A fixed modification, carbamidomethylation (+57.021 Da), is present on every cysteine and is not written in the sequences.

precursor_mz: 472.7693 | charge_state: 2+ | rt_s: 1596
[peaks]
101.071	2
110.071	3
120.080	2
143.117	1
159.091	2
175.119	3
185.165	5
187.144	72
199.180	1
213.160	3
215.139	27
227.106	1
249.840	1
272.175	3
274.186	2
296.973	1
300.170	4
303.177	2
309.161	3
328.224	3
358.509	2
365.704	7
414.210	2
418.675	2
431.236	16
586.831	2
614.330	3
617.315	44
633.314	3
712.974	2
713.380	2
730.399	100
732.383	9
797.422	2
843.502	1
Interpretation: TILWQQR
Match confidence: high, 99%
Modifications: none; Calculated mass: 943.5240 Da; Share of listed intensity explained: 86%; Bonds covered: 5 of 6; Order taken from the database: T1-I2
Annotation: 730.399: y(5), 187.144: a(2), 617.315: y(4), 215.139: b(2), 431.236: y(3), 365.704: y(5) 2+, 300.170: internal LW, 328.224: b(3), 175.119: y(1), 272.175: internal LW-CO, 309.161: y(4) 2+, 303.177: y(2), 159.091: imm. W, 414.210: y(3)-NH3, 101.071: imm. Q

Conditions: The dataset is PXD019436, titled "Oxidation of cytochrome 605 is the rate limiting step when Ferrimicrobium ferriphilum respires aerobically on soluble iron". The specimen is from Ferrimicrobium acidiphilum DSM 19497. Recorded for this sample: strain: DSM 19497; material: cells. The sample was digested using trypsin. Fragmentation was carried out by HCD, with Orbitrap Fusion as the instrument.